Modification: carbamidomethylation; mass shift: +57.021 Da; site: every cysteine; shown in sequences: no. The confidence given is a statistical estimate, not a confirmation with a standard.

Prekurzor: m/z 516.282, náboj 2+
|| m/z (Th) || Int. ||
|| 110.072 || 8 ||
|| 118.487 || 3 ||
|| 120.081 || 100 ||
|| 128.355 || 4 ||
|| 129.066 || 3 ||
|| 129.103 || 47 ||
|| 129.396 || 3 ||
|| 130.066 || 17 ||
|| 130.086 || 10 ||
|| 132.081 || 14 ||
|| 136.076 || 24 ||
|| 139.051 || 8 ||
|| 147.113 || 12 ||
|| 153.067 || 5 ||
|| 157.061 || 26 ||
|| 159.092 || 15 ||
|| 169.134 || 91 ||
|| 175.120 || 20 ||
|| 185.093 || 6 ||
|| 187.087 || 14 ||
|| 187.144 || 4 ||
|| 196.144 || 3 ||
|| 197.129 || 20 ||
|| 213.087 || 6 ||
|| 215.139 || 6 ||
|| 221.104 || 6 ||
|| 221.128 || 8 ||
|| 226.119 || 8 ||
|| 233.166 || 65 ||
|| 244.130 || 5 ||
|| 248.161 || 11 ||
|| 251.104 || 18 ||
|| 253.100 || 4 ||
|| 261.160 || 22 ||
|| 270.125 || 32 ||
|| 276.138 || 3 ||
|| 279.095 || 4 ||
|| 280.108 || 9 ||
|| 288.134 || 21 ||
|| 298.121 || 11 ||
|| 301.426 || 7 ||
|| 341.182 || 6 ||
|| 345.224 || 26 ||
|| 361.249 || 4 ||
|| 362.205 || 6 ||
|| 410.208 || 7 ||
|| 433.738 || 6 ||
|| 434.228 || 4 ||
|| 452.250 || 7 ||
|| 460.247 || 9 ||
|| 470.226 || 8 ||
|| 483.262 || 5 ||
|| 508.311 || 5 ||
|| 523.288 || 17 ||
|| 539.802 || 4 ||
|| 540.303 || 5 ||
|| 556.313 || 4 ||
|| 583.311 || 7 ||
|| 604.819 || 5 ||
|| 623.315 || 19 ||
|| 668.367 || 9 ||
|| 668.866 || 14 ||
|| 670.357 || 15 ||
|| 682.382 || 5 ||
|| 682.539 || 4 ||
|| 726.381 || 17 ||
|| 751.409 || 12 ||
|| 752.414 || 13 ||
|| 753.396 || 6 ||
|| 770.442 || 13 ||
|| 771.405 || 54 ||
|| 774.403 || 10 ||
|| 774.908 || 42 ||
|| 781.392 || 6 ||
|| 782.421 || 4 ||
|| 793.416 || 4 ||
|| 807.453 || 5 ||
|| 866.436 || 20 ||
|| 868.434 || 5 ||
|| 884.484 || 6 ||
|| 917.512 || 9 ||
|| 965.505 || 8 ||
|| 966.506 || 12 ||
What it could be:
1. FLTFAGFTK (0.99)
Modified residues: none; Molecular formula: C52H74N10O12; Cleavages seen: 7 of 8; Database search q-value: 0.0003; Taxon: Danio rerio; Residues whose order the peaks leave open: G6-F7
Fragment annotation: y1 = 147.113, y2 = 248.161, y4 = 452.250, y5 = 523.288, y6 = 670.357, y7 = 771.405, y8 = 884.484, b2 = 261.160, b3 = 362.205, y1-H2O = 129.103, y1-NH3 = 130.086, y7-H2O = 753.396, y8-H2O^2 = 433.738, a2 = 233.166, immonium F = 120.081

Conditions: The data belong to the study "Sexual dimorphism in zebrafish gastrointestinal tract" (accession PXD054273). Taxon: Danio rerio. Experimental condition: material: gastrointestinal tract. Proteolysis was carried out with trypsin. The mass spectrometer used was Q Exactive HF, with HCD as the fragmentation method.